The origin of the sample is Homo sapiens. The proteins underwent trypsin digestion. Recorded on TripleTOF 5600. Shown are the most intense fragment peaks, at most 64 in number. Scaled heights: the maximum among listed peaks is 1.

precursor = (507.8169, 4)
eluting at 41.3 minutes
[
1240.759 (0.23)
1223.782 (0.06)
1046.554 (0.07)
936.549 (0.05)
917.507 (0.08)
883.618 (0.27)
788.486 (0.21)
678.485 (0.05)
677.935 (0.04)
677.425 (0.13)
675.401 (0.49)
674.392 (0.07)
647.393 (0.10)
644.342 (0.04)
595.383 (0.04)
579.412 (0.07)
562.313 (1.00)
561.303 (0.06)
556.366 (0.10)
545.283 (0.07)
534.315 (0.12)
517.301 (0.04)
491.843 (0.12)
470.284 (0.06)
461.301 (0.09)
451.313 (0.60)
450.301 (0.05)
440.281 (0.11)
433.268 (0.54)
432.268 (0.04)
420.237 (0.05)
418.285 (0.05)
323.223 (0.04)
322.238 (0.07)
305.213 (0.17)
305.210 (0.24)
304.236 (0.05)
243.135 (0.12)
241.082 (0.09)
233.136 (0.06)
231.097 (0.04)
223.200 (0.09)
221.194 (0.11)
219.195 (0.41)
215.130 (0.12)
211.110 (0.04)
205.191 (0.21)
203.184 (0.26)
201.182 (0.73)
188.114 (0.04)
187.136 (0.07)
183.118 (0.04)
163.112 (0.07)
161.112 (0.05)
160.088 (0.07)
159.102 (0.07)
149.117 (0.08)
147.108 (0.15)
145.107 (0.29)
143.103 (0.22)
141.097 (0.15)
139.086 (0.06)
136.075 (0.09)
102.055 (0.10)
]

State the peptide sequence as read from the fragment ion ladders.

The precursor has m/z 507.8169 and charge 4+, which gives a neutral mass of 2027.238 Da.

y ladder from the C-terminus, baseline water + proton = 19.018:
y1 451.313: +432.295 = K(+304.21)
y2 883.618: +432.305 = K(+304.21)
y ion 1240.759: +357.141 = a stretch of undetermined residues
MH+ - last y ion: 787.49 = a stretch of undetermined residues

b series from the N-terminal end, starting value H+ (1.007):
b1 433.268: +432.261 = Q with the terminal +304.21
b2 562.313: +129.045 = E
b3 675.401: +113.088 = L/I
b4 788.486: +113.085 = L/I
b6 1046.554: +258.068 = perhaps E + E
From: last b ion; to: whole peptide (MH+ - H2O); difference: 963.68 = a stretch of undetermined residues

Across the two ladders, b 1046.554 to the complement of y 883.618: 99.08 = V

These steps get as far as (+304.21)-QELL(258.068 Da)VK(+304.21)K(+304.21), leaving the gaps open. Each L may be isoleucine.

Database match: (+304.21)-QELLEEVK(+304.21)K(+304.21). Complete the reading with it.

258.068 = EE (calculated 258.085)
The whole peptide comes to 2027.239 Da, against 2027.238 measured.

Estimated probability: 99%
Explained peaks: {"b2": 562.313, "y1": 451.313, "b1": 433.268, "b3": 675.401, "y2": 883.618, "whole tag": 305.210, "y5": 1240.759, "b4": 788.486, "y6++": 677.425, "y3++": 491.843, "a2": 534.315, "a3": 647.393, "imm E": 102.055, "y4++": 556.366, "b5": 917.507, "b6": 1046.554, "b2-NH3": 545.283}